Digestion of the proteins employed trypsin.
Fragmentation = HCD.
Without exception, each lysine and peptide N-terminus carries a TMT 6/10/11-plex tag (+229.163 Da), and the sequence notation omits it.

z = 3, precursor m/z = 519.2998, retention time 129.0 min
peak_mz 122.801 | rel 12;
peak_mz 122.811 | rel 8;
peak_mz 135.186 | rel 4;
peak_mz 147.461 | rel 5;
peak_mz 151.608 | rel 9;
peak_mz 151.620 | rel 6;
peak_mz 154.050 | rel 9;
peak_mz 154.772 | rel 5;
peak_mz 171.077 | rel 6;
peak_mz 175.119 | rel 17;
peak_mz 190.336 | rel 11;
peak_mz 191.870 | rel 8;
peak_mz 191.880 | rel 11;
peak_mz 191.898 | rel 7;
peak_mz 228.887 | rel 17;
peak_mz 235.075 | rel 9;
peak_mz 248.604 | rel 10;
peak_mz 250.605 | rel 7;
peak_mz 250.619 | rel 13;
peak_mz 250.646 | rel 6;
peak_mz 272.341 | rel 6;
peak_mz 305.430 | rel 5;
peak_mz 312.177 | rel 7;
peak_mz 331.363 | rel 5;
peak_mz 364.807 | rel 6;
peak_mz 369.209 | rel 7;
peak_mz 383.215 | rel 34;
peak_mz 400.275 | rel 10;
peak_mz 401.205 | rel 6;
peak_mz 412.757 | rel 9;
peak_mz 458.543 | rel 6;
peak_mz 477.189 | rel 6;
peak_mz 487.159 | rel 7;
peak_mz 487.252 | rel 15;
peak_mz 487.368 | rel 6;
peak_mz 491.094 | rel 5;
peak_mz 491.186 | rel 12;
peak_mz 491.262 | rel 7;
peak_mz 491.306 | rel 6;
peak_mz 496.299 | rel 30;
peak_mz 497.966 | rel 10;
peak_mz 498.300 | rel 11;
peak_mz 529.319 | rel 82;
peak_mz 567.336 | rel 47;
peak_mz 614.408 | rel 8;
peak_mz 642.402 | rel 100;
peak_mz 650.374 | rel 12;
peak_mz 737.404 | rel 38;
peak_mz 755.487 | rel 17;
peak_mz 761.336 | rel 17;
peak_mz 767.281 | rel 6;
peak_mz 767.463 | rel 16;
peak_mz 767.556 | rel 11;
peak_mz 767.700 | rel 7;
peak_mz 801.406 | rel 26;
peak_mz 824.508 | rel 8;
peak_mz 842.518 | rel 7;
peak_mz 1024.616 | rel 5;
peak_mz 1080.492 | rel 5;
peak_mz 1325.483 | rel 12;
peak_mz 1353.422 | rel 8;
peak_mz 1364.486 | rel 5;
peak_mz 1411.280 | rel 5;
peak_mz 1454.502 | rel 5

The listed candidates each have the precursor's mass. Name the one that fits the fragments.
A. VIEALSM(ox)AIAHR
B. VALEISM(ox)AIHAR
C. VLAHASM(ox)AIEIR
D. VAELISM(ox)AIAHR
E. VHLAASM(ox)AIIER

D, VAELISM(ox)AIAHR.

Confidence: 99%
Ion assignments: y1 at 175.12, y2 at 312.18, y3 at 383.22, y4 at 496.30, y5 at 567.34, y7 at 801.41, y7++ at 401.21, b2 at 400.28, b3 at 529.32, b4 at 642.40, b5 at 755.49, b6 at 842.52, y6-CH4SO at 650.37, y7-CH4SO at 737.40, y7-CH4SO++ at 369.21, b6-H2O at 824.51, a4 at 614.41, parent-CH4SO+++ at 497.97, int SM(ox) at 235.08, parent-CH4SO+++ isotope at 498.30